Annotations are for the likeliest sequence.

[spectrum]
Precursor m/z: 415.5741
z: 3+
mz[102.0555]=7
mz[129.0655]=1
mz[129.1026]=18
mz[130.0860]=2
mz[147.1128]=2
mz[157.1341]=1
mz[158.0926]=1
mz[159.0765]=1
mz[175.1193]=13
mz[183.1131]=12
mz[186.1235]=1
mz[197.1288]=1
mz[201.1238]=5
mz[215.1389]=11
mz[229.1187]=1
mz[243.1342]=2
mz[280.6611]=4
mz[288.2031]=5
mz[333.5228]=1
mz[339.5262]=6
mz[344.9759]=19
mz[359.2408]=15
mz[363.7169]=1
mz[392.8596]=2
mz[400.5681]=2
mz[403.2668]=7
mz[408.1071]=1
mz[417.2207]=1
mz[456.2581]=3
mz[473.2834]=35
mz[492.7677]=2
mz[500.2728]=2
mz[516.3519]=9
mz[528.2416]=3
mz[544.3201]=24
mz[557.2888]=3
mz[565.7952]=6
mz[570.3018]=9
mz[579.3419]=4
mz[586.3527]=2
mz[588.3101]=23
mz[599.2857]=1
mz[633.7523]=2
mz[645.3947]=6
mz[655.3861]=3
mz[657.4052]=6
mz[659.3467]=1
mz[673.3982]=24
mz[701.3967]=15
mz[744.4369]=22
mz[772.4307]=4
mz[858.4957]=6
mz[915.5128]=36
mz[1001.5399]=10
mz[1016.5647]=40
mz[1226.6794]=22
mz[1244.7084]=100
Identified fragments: [(175.1193, "y1+"), (288.2031, "y2+"), (359.2408, "y3+"), (473.2834, "y4+"), (544.3201, "y5+"), (657.4052, "y6+"), (579.3419, "y10++"), (588.3101, "b5+"), (701.3967, "b6+"), (772.4307, "b7+"), (158.0926, "y1-NH3+"), (456.2581, "y4-NH3+"), (570.3018, "b5-H2O+"), (673.3982, "a6+"), (744.4369, "a7+"), (1244.7084, "p+"), (102.0555, "E immonium")]
Proposed peptide: SSRKELANAIR (confidence 99%)
Mods: none | Elemental formula: C51H93N19O17 | Calculated monoisotopic mass: 1243.6997 Da | Intensity explained: 55% | Bonds covered: 7 of 10 | Neutral mass: 1243.700 Da | Order not shown by the fragments: S2-E5

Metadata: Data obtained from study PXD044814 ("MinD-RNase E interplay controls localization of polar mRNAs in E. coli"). Sampled organism(s): Escherichia coli. Experimental condition: strain: chi1488 (minicell-producing); material: minicells (cell poles); extract: anti-GFP pull-down of MS2-GFP-bound RNA, on-bead tryptic digest. Protein digestion was performed with trypsin. Note that the instrument was Q Exactive Plus. Multiply charged fragments may be listed at their singly charged m/z, since the data were charge-deconvoluted.